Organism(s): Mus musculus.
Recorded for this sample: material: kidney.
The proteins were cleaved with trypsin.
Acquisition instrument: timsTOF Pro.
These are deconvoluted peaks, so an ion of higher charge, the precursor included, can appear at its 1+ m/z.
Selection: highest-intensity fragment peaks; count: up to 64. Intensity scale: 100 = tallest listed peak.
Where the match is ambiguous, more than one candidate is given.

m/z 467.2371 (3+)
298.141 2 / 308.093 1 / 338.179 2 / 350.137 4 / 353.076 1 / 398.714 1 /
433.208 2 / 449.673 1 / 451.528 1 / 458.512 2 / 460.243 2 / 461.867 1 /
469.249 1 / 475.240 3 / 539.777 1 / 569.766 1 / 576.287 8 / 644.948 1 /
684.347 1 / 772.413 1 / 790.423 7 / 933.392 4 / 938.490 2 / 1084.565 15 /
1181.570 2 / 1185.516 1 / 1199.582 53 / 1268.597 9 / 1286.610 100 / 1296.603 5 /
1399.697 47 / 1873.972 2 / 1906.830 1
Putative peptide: LSDFFK[hydroxyisobutyryl]THYR
Estimated probability: 0.90
Precursor mass error: -2.7 ppm
Protein match: FACT complex subunit SSRP1 (Ssrp1, Q08943)
Location: 85-94
Taxon: Mus musculus
Fragment matches: y(9) = 1286.610; y(8) = 1199.582; prec = 1399.697; y(7) = 1084.565; y(9)-18 = 1268.597; y(4) = 576.287; y(5) = 790.423; y(3) = 475.240; y(2) = 338.179; b(3)-18 = 298.141; y(6)-18^2 = 460.243; y(8)-18 = 1181.570; y(6)^2 = 469.249; y(5)-18 = 772.413